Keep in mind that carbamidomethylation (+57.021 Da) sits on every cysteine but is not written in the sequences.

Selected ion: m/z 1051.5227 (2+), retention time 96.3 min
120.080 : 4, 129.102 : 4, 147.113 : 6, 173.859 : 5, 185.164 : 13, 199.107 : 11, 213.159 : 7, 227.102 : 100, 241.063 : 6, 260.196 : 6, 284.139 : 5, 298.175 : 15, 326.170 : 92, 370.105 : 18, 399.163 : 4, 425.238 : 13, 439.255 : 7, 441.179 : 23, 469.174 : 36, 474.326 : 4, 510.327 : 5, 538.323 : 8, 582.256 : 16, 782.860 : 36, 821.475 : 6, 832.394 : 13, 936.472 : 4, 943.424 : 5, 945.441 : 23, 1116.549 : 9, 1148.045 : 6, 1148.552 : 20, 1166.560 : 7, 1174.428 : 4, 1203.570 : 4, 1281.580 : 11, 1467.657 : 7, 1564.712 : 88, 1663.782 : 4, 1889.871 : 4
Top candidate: VIPEVPWDDDDAFETILK
ID confidence: very strong, 99%
PTMs: none; Matched intensity: 74%; Bonds covered: 9 of 17; Protein match: RNA helicase (AXG93_1923s1700, A0A176VDJ7); Position in protein: 526-543; Species: Marchantia polymorpha; Measured neutral mass: 2101.031 Da; Residues the ladder does not order: V1-I2, P3-E4, W7-D8, A12-E14, T15-I16
Peak labels: 147.113: y_1 | 260.196: y_2 | 474.326: y_4 | 821.475: y_7 | 1166.560: y_10 | 1467.657: y_12 | 1564.712: y_13 | 782.860: y_13^2 | 1663.782: y_14 | 832.394: y_14^2 | 1889.871: y_16 | 945.441: y_16^2 | 213.159: b_2 | 439.255: b_4 | 538.323: b_5 | 936.472: b_8 | 129.102: y_1-H2O | 1148.552: y_10-H2O | 185.164: a_2 | 510.327: a_5 | 199.107: int PE-CO | 227.102: int PE | 284.139: int PW | 326.170: int PEV | 399.163: int PWD | 120.080: immonium F

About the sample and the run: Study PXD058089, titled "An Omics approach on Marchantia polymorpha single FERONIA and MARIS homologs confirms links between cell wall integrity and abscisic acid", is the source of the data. Species sampled: Marchantia polymorpha. Conditions of this sample: run type: fraction series; material: thallus with rhizoids; pooled conditions: Tak-1, Tak-2, Mpfer-1, Mpmri-1; extract: strong cation exchange fractionation; fraction: SCX fraction 7. Peptides were produced with trypsin as the protease. MS/MS on Q Exactive Plus, fragmentation by HCD.